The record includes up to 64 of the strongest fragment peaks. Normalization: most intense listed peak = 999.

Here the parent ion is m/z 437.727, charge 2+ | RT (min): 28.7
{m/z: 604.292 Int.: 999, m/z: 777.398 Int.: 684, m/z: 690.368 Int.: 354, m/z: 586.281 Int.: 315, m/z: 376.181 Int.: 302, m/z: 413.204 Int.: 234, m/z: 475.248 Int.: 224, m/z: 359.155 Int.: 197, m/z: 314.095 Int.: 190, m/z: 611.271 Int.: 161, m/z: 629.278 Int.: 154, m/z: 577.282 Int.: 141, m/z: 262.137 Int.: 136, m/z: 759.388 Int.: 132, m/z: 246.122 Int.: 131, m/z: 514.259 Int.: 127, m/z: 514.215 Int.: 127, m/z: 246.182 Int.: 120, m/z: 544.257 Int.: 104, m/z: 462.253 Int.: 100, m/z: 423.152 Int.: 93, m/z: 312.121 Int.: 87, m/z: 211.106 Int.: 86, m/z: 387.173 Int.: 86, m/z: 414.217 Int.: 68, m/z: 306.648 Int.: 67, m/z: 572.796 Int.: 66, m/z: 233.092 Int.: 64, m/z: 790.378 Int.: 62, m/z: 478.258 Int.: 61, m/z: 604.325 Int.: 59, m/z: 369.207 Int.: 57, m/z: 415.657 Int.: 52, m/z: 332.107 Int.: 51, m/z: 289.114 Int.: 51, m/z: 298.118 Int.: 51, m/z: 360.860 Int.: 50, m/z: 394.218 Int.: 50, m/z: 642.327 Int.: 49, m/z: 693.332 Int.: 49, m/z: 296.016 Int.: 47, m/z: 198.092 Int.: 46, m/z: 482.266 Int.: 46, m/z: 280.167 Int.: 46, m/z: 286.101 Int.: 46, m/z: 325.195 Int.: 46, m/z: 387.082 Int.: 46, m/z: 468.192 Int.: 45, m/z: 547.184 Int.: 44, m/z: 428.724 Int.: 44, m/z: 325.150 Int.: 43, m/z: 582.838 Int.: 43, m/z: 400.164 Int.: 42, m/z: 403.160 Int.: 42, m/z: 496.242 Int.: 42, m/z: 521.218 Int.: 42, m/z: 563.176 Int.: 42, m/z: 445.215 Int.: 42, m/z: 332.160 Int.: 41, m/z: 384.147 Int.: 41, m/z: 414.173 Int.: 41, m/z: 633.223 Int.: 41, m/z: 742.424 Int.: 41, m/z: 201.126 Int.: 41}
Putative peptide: PSIDESVK
Reliability: confident
Other candidates: n/a
PTMs: none
Molecular formula: C37H63N9O15
Intensity explained: 31%
Cleavages seen: 5 of 7
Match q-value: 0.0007
Protein: Methylmalonyl CoA epimerase (CCNA_02011, A0A0H3C7Z1)
Species: Caulobacter vibrioides
Annotated peaks: y7 at 777.40; y6 at 690.37; b4 at 413.20; b6-H2O at 611.27; b6 at 629.28; y5 at 577.28; y7-H2O at 759.39; y2 at 246.18; y4 at 462.25; internal-DES at 332.11; b3-H2O at 280.17; parent-H2O++ at 428.72

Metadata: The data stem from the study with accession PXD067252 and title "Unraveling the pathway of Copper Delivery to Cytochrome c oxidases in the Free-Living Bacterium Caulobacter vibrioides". The sample was sourced from Caulobacter vibrioides NA1000. Experimental condition: strain: NA1000; material: whole cells. Proteolytic enzyme: trypsin. These spectra were measured on timsTOF Pro.